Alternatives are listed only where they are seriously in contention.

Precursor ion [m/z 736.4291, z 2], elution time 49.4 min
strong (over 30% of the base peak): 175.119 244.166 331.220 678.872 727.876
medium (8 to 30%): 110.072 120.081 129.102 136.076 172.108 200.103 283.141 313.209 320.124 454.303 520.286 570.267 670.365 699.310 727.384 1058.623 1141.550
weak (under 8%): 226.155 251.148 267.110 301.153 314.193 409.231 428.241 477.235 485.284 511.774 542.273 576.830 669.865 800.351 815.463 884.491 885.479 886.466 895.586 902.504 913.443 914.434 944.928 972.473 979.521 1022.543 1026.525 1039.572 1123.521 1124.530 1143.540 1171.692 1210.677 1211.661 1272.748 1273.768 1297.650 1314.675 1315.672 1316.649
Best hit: QATIYEALKPIPK
Conf.: fairly confident
Modifications: none
Formula: C69H114N16O19
Precursor mass error: -0.7 ppm
Intensity explained: 20%
From protein: DNA endonuclease RBBP8 (Rbbp8, Q80YR6)
Location: 517-529
Organism: Mus musculus
Labelled peaks: 129.102 y1-18, 136.076 imm. Y, 172.108 a2, 200.103 b2, 226.155 y2-18, 244.166 y2, 283.141 b3-18, 301.153 b3, 454.303 y4, 1058.623 y9, 1171.692 y10, 1210.677 b11-18, 1211.661 b11-17, 1272.748 y11

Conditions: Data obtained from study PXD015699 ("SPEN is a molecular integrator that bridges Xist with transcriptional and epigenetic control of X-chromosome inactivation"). Taxon: Mus musculus. Sample details: material: nuclear extract; extract: GFP-trap immunoprecipitate. Cleavage enzyme: trypsin. Instrument = Q Exactive HF-X; fragmentation = HCD.